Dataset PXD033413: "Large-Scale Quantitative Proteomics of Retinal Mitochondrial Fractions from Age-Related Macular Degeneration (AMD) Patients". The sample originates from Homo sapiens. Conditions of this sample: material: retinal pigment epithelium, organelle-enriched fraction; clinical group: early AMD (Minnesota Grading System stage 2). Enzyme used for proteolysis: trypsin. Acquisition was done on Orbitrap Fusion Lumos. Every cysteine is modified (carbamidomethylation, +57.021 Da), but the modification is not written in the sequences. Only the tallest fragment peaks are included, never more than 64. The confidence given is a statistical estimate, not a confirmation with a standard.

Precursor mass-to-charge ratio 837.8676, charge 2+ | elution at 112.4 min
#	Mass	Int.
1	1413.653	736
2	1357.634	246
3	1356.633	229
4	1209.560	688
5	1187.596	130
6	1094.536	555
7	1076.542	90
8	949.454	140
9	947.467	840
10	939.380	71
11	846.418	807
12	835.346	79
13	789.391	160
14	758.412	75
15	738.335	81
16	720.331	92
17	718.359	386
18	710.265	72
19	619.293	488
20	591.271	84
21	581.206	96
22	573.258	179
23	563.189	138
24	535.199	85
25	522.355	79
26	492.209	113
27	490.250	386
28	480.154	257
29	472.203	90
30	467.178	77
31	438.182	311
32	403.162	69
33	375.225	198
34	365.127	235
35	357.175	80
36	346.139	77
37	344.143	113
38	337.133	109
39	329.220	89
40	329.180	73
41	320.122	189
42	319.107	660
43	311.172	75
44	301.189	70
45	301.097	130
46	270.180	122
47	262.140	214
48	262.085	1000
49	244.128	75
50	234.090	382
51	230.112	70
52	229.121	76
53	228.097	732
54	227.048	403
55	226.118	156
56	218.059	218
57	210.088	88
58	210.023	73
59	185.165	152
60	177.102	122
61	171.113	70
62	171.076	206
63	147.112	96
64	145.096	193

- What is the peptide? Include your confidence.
  TCGFDFTGAVEDIS(fo)K
P(correct): 90%
Close rivals: nothing close

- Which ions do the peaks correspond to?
  147.11: y(1), 171.11: int(AV), 218.06: int(CG), 230.11: int(TGA), 234.09: a(2), 244.13: y(2)-H2O, 262.09: b(2), 262.14: y(2), 301.10: b(3)-H2O, 319.11: b(3), 320.12: int(GFD), 329.18: int(TGAV), 344.14: int(VED), 357.18: int(GAVE), 365.13: int(CGF), 375.23: y(3), 480.15: int(CGFD), 490.25: y(4), 563.19: b(5)-H2O, 581.21: b(5), 619.29: y(5), 710.27: b(6)-H2O, 718.36: y(6), 789.39: y(7), 846.42: y(8), 947.47: y(9), 1094.54: y(10), 1209.56: y(11), 1356.63: y(12), 1357.63: y(12) isotope, 1413.65: y(13)

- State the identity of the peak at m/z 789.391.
  m/z 789.391 is labelled y(7), which refers to the last 7 residues (AVEDISK), charge 1+.